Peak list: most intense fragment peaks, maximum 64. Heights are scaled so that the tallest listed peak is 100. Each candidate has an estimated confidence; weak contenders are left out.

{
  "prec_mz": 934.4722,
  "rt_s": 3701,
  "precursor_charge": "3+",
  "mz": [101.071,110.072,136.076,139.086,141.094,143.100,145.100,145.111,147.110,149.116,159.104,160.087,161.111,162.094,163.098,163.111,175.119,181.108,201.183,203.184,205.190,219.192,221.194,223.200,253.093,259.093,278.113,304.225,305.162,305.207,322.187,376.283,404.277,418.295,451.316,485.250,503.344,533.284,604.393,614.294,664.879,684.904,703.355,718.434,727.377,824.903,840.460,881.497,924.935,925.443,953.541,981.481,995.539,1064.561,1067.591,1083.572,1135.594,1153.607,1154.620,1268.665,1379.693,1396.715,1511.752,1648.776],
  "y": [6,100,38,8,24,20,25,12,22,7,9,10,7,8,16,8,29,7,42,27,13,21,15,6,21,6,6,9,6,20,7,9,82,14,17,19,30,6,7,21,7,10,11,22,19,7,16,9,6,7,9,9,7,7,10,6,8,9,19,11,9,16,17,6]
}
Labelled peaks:
- 175.119: y1
- 322.187: y2
- 485.250: y3
- 614.294: y4
- 727.377: y5
- 840.460: y6
- 953.541: y7
- 1067.591: y8
- 1154.620: y9
- 1268.665: y10
- 1396.715: y11
- 1511.752: y12
- 1648.776: y13
- 824.903: y13^2
- 404.277: b1
- 503.344: b2
- 604.393: b3
- 718.434: b4
- 881.497: b5
- 995.539: b6
- 1153.607: b8
- 703.355: b10^2
- 924.935: b14^2
- 981.481: b15^2
- 305.162: y2-17
- 1379.693: y11-17
- 1064.561: b7-18
- 1135.594: b8-18
- 376.283: a1
- 253.093: int. HD
- 278.113: int. NY
- 101.071: Imm-Q
- 110.072: Imm-H
- 136.076: Imm-Y
- 925.443: b14^2 iso1
Best candidate: [iTRAQ8plex]-VVTNYNSAHDQNSNLLIEYFR
Conf.: secure, 99%
Not ruled out: nothing close
Calculated mass: 2800.4087 Da | Matched intensity: 61% | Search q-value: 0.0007 | Protein match: Protein-glutamine gamma-glutamyltransferase 2 (TGM2, P21980) | Position in protein: 297-317 | Taxon: Homo sapiens | Residues whose order the peaks leave open: S7-A8

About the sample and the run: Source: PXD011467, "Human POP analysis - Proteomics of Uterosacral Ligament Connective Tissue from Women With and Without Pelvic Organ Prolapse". The sample was prepared from Homo sapiens. Recorded for this sample: material: uterosacral ligament connective tissue. Digest: trypsin. For these measurements the instrument was Q Exactive.